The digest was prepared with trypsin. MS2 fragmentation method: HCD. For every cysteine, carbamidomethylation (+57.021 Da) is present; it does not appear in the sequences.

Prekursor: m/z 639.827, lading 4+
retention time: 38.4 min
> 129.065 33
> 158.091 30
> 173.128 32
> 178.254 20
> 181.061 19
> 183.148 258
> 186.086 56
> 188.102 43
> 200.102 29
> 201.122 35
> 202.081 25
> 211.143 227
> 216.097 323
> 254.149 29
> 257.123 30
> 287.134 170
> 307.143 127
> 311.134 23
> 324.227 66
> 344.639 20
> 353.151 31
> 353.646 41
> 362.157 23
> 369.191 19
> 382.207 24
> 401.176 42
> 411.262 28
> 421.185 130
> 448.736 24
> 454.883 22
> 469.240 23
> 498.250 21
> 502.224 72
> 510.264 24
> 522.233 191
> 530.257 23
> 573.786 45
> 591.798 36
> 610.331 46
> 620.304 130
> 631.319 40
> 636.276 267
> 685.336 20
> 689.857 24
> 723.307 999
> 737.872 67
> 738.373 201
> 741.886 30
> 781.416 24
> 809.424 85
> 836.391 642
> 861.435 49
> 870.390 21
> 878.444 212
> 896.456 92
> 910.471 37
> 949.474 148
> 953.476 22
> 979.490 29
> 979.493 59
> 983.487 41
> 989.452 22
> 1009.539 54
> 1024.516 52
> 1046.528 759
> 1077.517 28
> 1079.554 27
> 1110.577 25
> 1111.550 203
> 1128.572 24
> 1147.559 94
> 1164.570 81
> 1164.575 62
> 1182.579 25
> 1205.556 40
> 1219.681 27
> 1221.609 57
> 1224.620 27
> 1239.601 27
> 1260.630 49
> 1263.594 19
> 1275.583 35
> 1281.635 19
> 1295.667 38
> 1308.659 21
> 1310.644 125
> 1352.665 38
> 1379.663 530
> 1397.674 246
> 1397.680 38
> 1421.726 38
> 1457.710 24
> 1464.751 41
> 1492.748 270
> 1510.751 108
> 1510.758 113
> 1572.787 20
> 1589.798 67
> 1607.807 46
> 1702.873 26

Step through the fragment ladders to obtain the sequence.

The uncharged mass of the precursor at m/z 639.827 (4+) is 2555.279 Da.

y series, C-terminal residue first, counted from water plus a proton (19.018):
y2 307.143: +288.125 = a gap consistent with C(+57.02) + K
y3 421.185: +114.042 = N
y4 522.233: +101.048 = T
y5 636.276: +114.043 = N
y6 723.307: +87.031 = S
y7 836.391: +113.084 = L/I
y8 949.474: +113.083 = L/I
y9 1046.528: +97.054 = P
The last y ion falls 1509.76 short of MH+, which corresponds to residues left unassigned

b series, N-terminal end first, starting from the mass of a proton (1.007):
b2 216.097: +215.090 = a gap consistent with N + T, or Q + S
b3 287.134: +71.037 = A
b4 401.176: +114.042 = N
b5 502.224: +101.048 = T
b? 983.487: +481.263 = residues left unassigned
b? 1111.550: +128.063 = Q
b? 1239.601: +128.051 = Q
b? 1310.644: +71.043 = A
b? 1397.674: +87.030 = S
b? 1510.758: +113.084 = L/I
b? 1607.807: +97.049 = P

These steps get as far as [gap 215.090]ANT[gap 481.263]QQASLPLLSNTN[gap 288.125], leaving the gaps open. Each L may be isoleucine.

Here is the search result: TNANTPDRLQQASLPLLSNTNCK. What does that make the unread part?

215.090 = TN (calculated 215.091)
481.263 = PDRL (calculated 481.265)
288.125 = C(+57.02)K (calculated 288.126)
Whole peptide: calculated 2555.276 Da, measured 2555.279.

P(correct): 0.99
What each peak is:
307.143  y(2) +CK
421.185  y(3) +N
522.233  y(4) +T
636.276  y(5) +N
723.307  y(6) +S
362.157  y(6)++
836.391  y(7) +L
949.474  y(8) +L
1046.528  y(9) +P
216.097  b(2) +TN
287.134  b(3) +A
401.176  b(4) +N
502.224  b(5) +T
983.487  b(9)
1111.550  b(10) +Q
1239.601  b(11) +Q
620.304  b(11)++
1310.644  b(12) +A
1397.674  b(13) +S
1510.758  b(14) +L
1607.807  b(15) +P
353.151  y(6)-H2O++
353.646  y(6)-NH3++
1379.663  b(13)-H2O
1492.748  b(14)-H2O
1589.798  b(15)-H2O
1702.873  b(16)-H2O
188.102  a(2)
158.091  int(NA-CO)
173.128  int(SL-CO)
183.148  int(LP-CO)
186.086  int(NA)
200.102  int(QA)
201.122  int(SL)
202.081  int(SN)
211.143  int(LP)
257.123  int(QQ)
324.227  int(LPL)
411.262  int(SLPL)
610.331  int(PDRLQ)